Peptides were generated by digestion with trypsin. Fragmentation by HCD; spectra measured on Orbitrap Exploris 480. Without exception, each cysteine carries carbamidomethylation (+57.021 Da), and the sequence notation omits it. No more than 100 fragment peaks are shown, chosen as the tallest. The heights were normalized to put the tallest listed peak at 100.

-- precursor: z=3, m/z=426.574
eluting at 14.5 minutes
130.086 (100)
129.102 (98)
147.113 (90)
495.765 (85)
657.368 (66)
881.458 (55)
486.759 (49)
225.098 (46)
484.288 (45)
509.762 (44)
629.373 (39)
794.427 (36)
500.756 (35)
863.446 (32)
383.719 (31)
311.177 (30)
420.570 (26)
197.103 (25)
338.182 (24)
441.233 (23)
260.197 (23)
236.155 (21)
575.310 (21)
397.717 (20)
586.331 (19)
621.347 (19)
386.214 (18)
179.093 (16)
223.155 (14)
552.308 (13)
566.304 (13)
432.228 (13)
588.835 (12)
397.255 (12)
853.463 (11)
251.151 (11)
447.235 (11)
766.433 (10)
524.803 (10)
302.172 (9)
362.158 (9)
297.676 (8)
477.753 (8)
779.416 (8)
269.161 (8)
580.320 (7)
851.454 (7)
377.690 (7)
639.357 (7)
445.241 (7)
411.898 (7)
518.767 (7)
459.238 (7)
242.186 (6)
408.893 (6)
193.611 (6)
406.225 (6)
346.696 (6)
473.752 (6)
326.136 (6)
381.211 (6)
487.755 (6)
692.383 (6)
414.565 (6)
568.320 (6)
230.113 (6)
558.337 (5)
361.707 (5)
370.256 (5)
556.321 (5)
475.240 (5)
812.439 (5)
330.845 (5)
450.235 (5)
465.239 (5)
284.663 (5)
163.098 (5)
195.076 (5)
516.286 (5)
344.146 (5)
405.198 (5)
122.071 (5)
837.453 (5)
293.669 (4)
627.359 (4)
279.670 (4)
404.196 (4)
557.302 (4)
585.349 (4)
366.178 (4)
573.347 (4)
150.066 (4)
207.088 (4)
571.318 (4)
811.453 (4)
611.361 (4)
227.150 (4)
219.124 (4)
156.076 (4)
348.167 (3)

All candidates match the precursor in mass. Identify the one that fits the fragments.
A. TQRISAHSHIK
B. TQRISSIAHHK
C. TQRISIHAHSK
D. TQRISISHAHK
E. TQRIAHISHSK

A, i.e. TQRISAHSHIK. Count of matched b and y ions: 23 for A, 12 for B, 12 for C, 12 for D and 9 for E.

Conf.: confident
What each peak is:
130.086: y1-NH3
129.102: y1-H2O
147.113: y1
657.368: b6
881.458: b8
225.098: HS internal
484.288: y4
509.762: b9++
629.373: a6
794.427: b7
500.756: b9-H2O++
863.446: b8-H2O
311.177: y5++
420.570: prec-H2O+++
197.103: HS-CO internal
338.182: y6-NH3++
441.233: b8++
260.197: y2
397.717: b7++
586.331: b5
621.347: y5
386.214: b3
223.155: HI-CO internal
566.304: b10++
432.228: b8-H2O++
588.835: y10++
397.255: y3
853.463: a8
251.151: HI internal
766.433: a7
524.803: y9++
302.172: y5-H2O++
362.158: HSH internal
779.416: y7
580.320: y10-NH3++
639.357: b6-H2O
242.186: y2-H2O
193.611: b3++
346.696: y6++
692.383: y6
568.320: b5-H2O
230.113: b2
558.337: a5
475.240: HSHI internal
284.663: b5-H2O++
516.286: y9-NH3++
344.146: HSH-H2O internal
293.669: b5++
557.302: b10-H2O++
207.088: HS-H2O internal